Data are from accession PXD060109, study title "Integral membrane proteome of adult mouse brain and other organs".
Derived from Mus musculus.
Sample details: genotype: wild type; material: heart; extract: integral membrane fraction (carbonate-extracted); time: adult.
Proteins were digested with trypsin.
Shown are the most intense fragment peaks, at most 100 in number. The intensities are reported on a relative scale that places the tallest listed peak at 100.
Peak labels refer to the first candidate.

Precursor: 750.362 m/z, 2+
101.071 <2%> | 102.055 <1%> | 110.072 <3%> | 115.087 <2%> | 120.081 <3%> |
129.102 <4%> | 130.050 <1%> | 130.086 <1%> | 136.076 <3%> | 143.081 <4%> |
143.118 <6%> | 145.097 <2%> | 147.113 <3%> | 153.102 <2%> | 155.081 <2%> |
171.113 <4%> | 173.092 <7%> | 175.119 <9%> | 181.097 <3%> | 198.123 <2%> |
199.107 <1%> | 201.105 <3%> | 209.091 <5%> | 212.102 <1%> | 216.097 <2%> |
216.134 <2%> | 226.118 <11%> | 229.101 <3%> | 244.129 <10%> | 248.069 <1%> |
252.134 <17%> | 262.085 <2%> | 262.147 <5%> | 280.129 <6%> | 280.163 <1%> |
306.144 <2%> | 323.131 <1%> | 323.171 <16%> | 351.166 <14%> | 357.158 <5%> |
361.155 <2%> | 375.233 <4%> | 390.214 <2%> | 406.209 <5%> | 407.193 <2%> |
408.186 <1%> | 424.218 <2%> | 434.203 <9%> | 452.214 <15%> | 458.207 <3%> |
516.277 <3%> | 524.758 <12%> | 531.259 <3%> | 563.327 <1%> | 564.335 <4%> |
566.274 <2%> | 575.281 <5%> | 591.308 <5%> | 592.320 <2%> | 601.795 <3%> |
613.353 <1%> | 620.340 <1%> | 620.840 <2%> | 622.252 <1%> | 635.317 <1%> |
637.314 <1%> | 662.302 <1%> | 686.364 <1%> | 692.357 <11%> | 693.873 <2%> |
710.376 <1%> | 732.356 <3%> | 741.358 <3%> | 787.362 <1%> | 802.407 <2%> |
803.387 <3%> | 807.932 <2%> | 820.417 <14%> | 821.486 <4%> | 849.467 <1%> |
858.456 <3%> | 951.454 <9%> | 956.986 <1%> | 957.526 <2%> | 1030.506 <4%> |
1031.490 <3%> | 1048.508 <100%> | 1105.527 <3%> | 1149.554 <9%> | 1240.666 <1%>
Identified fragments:
y1 175.119
y3 375.233
y5 591.308
y6 692.357
y7 820.417
y8 951.454
y9 1048.508
y9++ 524.758
y10 1149.554
y10++ 575.281
b2 209.091
b3 280.129
b4 351.166
b5 452.214
y7-H2O 802.407
y7-NH3 803.387
y9-H2O 1030.506
y9-NH3 1031.490
y10-H2O++ 566.274
y11-H2O++ 601.795
y12-H2O++ 637.314
b5-H2O 434.203
b6-H2O 531.259
b7-H2O 662.302
a2 181.097
a3 252.134
a4 323.171
a5 424.218
precursor-H2O++ 741.358
internal-AA-CO 115.087
internal-AA 143.081
internal-AT-CO 145.097
internal-AT-H2O 155.081
internal-TP-CO 171.113
internal-AT 173.092
internal-TP 199.107
internal-PM-CO 201.105
internal-AAT-H2O 226.118
internal-PM 229.101
internal-AAT 244.129
internal-PMQ 357.158
internal-MQT 361.155
internal-TPMQ 458.207
imm Q 101.071
imm E 102.055
Proposed peptide: (-17.03)-QPAATPMQTSELSR
Reliability: 0.99
Molecular formula: C62H102N18O23S | Backbone bonds with an ion: 10 of 13 | Source protein: PGC-1 and ERR-induced regulator in muscle protein 1 (Perm1, Q149B8) | Position in protein: 690-703 | Species: Mus musculus | Precursor neutral mass: 1498.709 Da